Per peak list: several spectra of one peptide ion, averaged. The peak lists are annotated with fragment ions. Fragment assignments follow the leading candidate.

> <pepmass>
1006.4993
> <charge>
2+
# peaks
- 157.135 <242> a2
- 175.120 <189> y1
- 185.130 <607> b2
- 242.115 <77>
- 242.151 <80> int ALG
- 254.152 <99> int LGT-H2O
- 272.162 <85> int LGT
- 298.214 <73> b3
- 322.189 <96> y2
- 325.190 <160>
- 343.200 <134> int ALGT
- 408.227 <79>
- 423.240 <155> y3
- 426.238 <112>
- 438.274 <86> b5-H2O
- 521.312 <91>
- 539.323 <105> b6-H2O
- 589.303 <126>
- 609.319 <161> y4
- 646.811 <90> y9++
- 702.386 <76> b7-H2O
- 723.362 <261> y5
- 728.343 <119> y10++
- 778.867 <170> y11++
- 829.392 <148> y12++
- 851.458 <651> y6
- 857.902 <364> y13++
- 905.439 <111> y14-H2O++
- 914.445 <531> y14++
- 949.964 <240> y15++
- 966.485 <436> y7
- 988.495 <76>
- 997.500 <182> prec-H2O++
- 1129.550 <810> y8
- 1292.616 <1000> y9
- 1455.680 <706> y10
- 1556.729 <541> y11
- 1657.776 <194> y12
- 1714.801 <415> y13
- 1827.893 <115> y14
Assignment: IALGTTYYYDKNWTFR [near certain]
Calculated monoisotopic mass: 2010.9840 Da
Matched intensity: 93%
Bond coverage: 15 of 15
Order taken from the database: none

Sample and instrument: Material from Escherichia coli was analysed. Fragmentation: HCD.